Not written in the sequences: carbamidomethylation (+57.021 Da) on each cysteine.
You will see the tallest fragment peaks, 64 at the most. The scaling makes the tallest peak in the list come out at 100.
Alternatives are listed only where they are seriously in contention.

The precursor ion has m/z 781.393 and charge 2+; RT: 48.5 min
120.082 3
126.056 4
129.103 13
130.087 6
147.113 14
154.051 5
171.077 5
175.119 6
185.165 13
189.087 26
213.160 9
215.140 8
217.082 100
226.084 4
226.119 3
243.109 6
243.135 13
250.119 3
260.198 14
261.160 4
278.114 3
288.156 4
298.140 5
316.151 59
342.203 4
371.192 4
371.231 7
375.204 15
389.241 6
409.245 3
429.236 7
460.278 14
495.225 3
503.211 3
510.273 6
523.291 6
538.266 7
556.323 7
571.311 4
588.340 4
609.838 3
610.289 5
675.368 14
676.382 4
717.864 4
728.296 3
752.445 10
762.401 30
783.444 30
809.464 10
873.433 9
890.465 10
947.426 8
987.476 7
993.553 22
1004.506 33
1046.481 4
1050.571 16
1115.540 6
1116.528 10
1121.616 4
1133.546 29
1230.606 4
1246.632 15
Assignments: 129.103 = y1-H2O; 130.087 = y1-NH3; 147.113 = y1; 185.165 = int. VL-CO; 189.087 = a2; 213.160 = int. VL; 215.140 = int. LE-CO; 217.082 = b2; 243.109 = int. NQ; 243.135 = int. LE; 260.198 = y2; 288.156 = a3; 298.140 = b3-H2O; 316.151 = b3; 342.203 = int. EVL; 371.231 = y3-H2O; 389.241 = y3; 429.236 = b4; 460.278 = y4; 571.311 = y5-NH3; 588.340 = y5; 675.368 = y6; 762.401 = y7; 873.433 = y8-NH3; 890.465 = y8; 987.476 = y9-NH3; 1004.506 = y9; 1115.540 = y10-H2O; 1116.528 = y10-NH3; 1133.546 = y10; 1246.632 = y11
Likeliest peptide: SEVLENQSSQAELK
Chance of being right: 0.99
Modified residues: none
Share of listed intensity explained: 69%
Order not fixed by the main ion series: S1-E2

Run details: Organism: Homo sapiens. MS2 fragmentation method: HCD.